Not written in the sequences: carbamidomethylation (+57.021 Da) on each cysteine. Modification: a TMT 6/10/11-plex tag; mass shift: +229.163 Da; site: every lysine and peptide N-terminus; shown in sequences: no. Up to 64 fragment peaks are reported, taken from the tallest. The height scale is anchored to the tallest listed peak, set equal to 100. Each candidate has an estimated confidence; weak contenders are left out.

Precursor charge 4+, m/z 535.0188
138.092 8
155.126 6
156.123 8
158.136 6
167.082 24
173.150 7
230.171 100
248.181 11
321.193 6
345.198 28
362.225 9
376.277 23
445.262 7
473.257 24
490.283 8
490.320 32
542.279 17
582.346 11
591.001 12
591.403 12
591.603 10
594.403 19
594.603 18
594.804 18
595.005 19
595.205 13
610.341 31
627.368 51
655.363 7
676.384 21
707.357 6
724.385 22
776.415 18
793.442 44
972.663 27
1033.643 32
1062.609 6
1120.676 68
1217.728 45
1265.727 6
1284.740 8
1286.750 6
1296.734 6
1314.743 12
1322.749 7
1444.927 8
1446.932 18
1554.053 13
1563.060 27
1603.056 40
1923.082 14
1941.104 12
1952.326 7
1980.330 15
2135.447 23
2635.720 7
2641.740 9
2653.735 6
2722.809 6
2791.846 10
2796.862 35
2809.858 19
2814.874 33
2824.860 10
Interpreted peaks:
m/z 376.277: y1
m/z 490.320: y2
m/z 676.384: y4
m/z 1033.643: y5
m/z 1120.676: y6
m/z 1217.728: y7
m/z 345.198: b1
m/z 473.257: b2
m/z 1286.750: y8-H3PO4
m/z 542.279: b3-H3PO4
m/z 655.363: b4-H3PO4
m/z 445.262: a2
m/z 230.171: tag ion
ID: DQS[+79.9663]LS[+79.9663]PSKGENK
Match probability: 0.95
Elemental formula: C76[13C]12H150N19[15N]3O34P2; Monoisotopic mass: 2136.0474 Da; Error: -0.6 ppm; Matched intensity: 35%; Measured neutral mass: 2136.046 Da; Order taken from the database: S3-S5, G9-E10

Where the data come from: Material from Homo sapiens was analysed. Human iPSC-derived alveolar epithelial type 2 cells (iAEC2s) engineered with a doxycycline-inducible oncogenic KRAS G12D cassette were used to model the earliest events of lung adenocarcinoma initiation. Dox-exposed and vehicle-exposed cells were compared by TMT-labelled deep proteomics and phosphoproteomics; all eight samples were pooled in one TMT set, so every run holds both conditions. The sample: strain: iPSC line with NKX2-1 GFP and SFTPC tdTomato reporters; material: iPSC-derived alveolar epithelial type 2 cells; genotype: doxycycline-inducible KRAS G12D in AAVS1; extract: phosphopeptide enrichment; tmt mix: doxycycline vs vehicle. Protease: trypsin. Data acquired on Q Exactive HF-X. Where isotope peaks gave a fragment's charge, it was converted to its singly charged m/z.